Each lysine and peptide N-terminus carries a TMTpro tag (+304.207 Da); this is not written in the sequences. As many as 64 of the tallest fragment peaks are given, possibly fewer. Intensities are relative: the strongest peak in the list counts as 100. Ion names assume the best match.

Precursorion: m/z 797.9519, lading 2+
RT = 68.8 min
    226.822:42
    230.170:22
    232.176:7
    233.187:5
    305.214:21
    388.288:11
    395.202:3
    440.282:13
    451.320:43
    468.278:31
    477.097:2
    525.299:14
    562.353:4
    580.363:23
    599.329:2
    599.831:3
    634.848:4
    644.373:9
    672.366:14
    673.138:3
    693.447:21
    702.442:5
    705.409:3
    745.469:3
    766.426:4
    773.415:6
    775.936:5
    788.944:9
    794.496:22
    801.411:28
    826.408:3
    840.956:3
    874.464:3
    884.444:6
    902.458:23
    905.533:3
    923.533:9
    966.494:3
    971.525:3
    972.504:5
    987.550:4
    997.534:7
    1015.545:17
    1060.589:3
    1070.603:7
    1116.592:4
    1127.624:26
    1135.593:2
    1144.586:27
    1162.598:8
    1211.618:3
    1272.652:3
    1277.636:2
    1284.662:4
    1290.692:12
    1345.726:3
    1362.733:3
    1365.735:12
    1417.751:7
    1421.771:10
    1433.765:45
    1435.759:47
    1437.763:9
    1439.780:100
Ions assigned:
m/z 451.32: y1 +K
m/z 580.36: y2 +E
m/z 693.45: y3 +L
m/z 794.50: y4 +T
m/z 923.53: y5 +E
m/z 1070.60: y6 +F
m/z 1127.62: y7 +G
m/z 468.28: b1 +Y
m/z 525.30: b2 +G
m/z 672.37: b3 +F
m/z 801.41: b4 +E
m/z 902.46: b5 +T
m/z 1015.55: b6 +L
m/z 1144.59: b7 +E
m/z 562.35: y2-H2O
m/z 905.53: y5-H2O
m/z 884.44: b5-H2O
m/z 997.53: b6-H2O
m/z 440.28: a1
m/z 644.37: a3
m/z 773.42: a4
m/z 874.46: a5
m/z 987.55: a6
m/z 1116.59: a7
m/z 788.94: prec-H2O++
m/z 305.21: intact tag
Candidates: {"YGFETLEK": "99%"}
Formula: C62[13C]14H117N11[15N]4O21
Theoretical neutral mass: 1593.8900 Da
Error: -0.4 ppm
Share of listed intensity explained: 49%
Backbone bonds with an ion: 7 of 7
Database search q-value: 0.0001

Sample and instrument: Proteins were digested with trypsin. The instrument was Orbitrap Fusion Lumos.